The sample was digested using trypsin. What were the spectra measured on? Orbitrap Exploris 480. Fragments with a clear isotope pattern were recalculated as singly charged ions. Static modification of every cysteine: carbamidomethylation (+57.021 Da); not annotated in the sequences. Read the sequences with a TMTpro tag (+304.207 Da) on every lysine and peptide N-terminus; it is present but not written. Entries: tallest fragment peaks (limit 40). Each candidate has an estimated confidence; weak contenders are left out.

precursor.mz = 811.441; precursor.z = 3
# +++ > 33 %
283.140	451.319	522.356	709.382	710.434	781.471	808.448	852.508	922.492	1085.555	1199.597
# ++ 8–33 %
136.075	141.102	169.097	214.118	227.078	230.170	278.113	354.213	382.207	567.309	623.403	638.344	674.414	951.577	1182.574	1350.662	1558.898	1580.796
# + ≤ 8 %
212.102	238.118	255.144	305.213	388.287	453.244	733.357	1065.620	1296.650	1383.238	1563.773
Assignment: FDAAVNYNPANVAASTAK (confidence 0.99)
Elemental formula: C96[13C]14H172N24[15N]4O33
Calculated monoisotopic mass: 2431.2993 Da
Matched intensity: 92%
Bond coverage: 16 of 17
Peak labels: 808.448: b5 | 709.382: b4 | 1199.597: b8 | 922.492: b6 | 852.508: y6 | 283.140: internal NPA | 1085.555: b7 | 451.319: y1 | 781.471: y5 | 522.356: y2 | 710.434: y4 | 136.075: imm. Y | 382.207: internal PANV | 638.344: b3 | 623.403: y3 | 1580.796: b12 | 567.309: b2 | 1350.662: b10-NH3 | 214.118: internal VN | 278.113: internal NY | 169.097: internal PA | 951.577: y7 | 141.102: internal PA-CO | 1182.574: b8-NH3 | 305.213: intact tag | 1296.650: b9 | 1563.773: b12-NH3 | 1065.620: y8 | 453.244: internal PANVA | 212.102: internal NP